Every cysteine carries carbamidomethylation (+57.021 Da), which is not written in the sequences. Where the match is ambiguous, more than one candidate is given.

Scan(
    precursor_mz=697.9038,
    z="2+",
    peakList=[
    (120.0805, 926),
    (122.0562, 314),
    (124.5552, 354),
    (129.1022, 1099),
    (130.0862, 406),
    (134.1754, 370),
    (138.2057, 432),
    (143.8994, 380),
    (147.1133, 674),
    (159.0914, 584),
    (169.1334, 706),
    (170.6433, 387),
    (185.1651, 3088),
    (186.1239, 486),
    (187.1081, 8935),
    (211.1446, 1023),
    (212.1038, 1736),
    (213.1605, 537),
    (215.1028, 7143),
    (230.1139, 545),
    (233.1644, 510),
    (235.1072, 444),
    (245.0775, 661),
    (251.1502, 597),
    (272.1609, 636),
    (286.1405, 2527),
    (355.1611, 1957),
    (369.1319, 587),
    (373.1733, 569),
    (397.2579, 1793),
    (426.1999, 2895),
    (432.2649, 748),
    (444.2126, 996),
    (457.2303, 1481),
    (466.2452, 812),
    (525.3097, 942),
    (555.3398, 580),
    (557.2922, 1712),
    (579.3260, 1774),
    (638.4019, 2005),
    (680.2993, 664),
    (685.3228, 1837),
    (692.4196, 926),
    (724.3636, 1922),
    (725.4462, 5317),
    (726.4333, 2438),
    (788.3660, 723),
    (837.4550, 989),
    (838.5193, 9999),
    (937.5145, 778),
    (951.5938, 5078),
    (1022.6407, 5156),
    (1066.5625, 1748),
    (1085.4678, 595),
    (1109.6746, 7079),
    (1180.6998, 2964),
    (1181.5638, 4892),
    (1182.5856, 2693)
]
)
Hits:
1. DVASALLSLQHIK	firm
Share of listed intensity explained: 62% | Bond coverage: 8 of 12 | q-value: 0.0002 | Order not shown by the fragments: D1-V2, L7-S8, L9-Q10, H11-I12
Identified fragments: 147.1133: y1 | 397.2579: y3 | 638.4019: y5 | 838.5193: y7 | 951.5938: y8 | 1022.6407: y9 | 1109.6746: y10 | 555.3398: y10^2 | 1180.6998: y11 | 215.1028: b2 | 286.1405: b3 | 373.1733: b4 | 444.2126: b5 | 557.2922: b6 | 129.1022: y1-H2O | 130.0862: y1-NH3 | 355.1611: b4-H2O | 426.1999: b5-H2O | 187.1081: a2 | 212.1038: int. ASA-H2O | 230.1139: int. ASA | 251.1502: int. HI | 272.1609: int. SAL | 466.2452: int. SLQH

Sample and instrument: Species listed for the study: Spodoptera frugiperda and Trichoplusia ni. The sample: strain: High Five; material: cells; extract: tryptic peptides, high pH reversed-phase prefractionated; method: MaxQuant Andromeda peak list, HCD FTMS. Protein digestion was performed with trypsin. Fragment peaks have been charge-reduced to 1+ wherever their charge could be determined.